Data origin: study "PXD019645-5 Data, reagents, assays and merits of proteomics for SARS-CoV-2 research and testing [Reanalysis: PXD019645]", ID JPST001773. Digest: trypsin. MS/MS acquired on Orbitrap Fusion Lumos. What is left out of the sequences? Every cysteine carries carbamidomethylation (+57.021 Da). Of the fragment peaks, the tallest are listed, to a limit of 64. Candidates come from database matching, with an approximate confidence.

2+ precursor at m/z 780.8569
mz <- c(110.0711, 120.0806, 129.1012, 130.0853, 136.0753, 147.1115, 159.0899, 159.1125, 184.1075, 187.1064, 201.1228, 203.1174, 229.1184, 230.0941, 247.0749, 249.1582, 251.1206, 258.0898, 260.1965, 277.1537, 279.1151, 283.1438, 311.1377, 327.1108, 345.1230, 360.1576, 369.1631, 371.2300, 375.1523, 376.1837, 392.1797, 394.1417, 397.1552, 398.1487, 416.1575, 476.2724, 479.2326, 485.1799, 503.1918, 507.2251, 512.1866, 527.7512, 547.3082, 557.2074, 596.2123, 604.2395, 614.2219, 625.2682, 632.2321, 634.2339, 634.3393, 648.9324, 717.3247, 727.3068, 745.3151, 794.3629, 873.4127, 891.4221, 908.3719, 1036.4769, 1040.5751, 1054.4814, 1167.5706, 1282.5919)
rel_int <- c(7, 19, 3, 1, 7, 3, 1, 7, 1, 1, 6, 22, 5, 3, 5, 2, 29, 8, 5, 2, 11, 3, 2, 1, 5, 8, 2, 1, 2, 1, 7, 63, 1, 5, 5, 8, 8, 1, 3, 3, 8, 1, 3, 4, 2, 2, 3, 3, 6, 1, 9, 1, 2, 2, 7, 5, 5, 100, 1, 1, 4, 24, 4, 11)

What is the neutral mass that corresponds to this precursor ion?
That works out to 1559.699 Da: (m/z − 1.00728) × 2.

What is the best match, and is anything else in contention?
{"FMDLYPCSASELK": "almost certain"}

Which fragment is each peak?
147.1115 = y1, 260.1965 = y2, 476.2724 = y4, 547.3082 = y5, 634.3393 = y6, 794.3629 = y7, 891.4221 = y8, 1054.4814 = y9, 527.7512 = y9^2, 1167.5706 = y10, 1282.5919 = y11, 279.1151 = b2, 394.1417 = b3, 507.2251 = b4, 129.1012 = y1-H2O, 130.0853 = y1-NH3, 371.2300 = y3-H2O, 873.4127 = y8-H2O, 1036.4769 = y9-H2O, 251.1206 = a2, 479.2326 = a4, 201.1228 = internal DL-CO, 229.1184 = internal DL, 230.0941 = internal PC-CO, 247.0749 = internal MD, 249.1582 = internal LY-CO, 258.0898 = internal PC, 277.1537 = internal LY, 327.1108 = internal PCS-H2O, 345.1230 = internal PCS, 360.1576 = internal MDL, 375.1523 = internal SASE, 392.1797 = internal DLY, 416.1575 = internal PCSA, 503.1918 = internal PCSAS, 632.2321 = internal PCSASE, 120.0806 = imm. F, 136.0753 = imm. Y

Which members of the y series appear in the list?
y1, y2, y4, y5, y6, y7, y8, y9, y10 and y11.

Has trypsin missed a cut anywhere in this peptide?
None present.